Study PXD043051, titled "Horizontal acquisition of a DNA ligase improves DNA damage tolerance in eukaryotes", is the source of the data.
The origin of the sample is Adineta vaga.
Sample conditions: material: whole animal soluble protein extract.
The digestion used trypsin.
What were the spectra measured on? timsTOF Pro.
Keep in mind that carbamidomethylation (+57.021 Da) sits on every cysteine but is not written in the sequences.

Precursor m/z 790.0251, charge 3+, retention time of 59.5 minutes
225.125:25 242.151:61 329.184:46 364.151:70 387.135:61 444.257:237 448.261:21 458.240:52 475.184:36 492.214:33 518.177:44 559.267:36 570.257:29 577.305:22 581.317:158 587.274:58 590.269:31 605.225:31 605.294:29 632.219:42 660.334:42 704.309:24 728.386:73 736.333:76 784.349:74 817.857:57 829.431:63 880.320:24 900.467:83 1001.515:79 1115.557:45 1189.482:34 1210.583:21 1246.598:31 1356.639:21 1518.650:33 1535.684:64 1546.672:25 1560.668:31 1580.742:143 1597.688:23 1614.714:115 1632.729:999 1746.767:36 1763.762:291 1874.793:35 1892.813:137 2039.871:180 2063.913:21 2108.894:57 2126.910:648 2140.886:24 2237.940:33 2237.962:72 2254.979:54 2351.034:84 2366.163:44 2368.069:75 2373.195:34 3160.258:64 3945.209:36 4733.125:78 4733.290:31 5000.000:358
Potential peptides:
- LQSFEMPCEMNTATFHPTAR: confident
Mods: only the fixed ones
Calculated mass: 2367.0446 Da
Share of listed intensity explained: 72%
Bond coverage: 15 of 19
Stretches of unproven order: C8-E9, P17-R20
Labelled peaks: b2-NH3 (225.125); b2 (242.151); b3 (329.184); int. SFE (364.151); int. PCE (387.135); y4 (444.257); b4-H2O (458.240); int. EMPC (518.177); y5 (581.317); b5-H2O (587.274); b5 (605.294); int. PCEMN (632.219); y6 (728.386); b6 (736.333); prec-NH3 3+ (784.349); y7 (829.431); y8 (900.467); y9 (1001.515); y10 (1115.557); y11 (1246.598); y13-NH3 (1518.650); y13 (1535.684); y14-H2O (1614.714); y14 (1632.729); y15 (1763.762); y16-H2O (1874.793); y16 (1892.813); y17 (2039.871); y18-H2O (2108.894); y18 (2126.910); y19-NH3 (2237.940); y19 (2254.979); prec (2368.069)